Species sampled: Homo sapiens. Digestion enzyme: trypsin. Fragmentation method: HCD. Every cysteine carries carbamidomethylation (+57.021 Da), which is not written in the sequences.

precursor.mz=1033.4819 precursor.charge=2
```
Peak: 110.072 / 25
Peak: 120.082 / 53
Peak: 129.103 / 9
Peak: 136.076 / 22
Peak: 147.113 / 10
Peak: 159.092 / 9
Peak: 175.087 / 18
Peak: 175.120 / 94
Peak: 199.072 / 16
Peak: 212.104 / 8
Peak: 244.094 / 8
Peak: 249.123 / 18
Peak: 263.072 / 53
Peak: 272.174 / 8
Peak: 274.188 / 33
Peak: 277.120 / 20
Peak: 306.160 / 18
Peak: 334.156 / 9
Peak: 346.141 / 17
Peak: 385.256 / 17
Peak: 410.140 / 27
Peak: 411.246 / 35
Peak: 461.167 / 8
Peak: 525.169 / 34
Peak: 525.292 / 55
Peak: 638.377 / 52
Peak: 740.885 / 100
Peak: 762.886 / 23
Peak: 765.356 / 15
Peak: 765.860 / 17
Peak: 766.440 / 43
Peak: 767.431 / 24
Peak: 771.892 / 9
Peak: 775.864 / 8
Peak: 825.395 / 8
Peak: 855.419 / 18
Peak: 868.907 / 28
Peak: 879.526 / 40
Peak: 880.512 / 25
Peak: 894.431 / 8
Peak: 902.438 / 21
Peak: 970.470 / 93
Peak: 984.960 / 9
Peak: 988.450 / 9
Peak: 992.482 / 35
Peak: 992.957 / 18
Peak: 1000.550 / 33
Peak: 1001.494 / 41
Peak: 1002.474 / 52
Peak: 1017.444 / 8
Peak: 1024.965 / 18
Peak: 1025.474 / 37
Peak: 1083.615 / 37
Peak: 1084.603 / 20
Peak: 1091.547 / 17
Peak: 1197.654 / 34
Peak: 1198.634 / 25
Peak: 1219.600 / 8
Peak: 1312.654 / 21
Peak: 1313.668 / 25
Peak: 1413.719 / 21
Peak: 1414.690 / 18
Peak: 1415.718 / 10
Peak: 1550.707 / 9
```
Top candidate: M(ox)DFDQTDNGFLQLNHVR (very high)
Modifications: oxidation on M1; Chemical formula: C88H132N26O30S; Monoisotopic mass: 2064.9323 Da; Precursor mass error: +8.2 ppm; Share of listed intensity explained: 47%; Bonds covered: 13 of 16; Source protein: Peroxisomal acyl-coenzyme A oxidase 2 (ACOX2, Q99424); Location: 245-261; Organism: Homo sapiens; Residues whose order the peaks leave open: M1-D2, T6-D7, G9-F10
Marked peaks:
110.072 → imm(H)
120.082 → imm(F)
175.120 → y1
199.072 → b2-CH4SO
244.094 → int. DQ
263.072 → b2
274.188 → y2
346.141 → b3-CH4SO
410.140 → b3
411.246 → y3
461.167 → b4-CH4SO
525.169 → b4
525.292 → y4
638.377 → y5
762.886 → y13-NH3^2
766.440 → y6
879.526 → y7
902.438 → y15^2
1024.965 → precursor-NH3^2
1025.474 → precursor-NH3^2 isotope
1083.615 → y9
1197.654 → y10
1413.719 → y12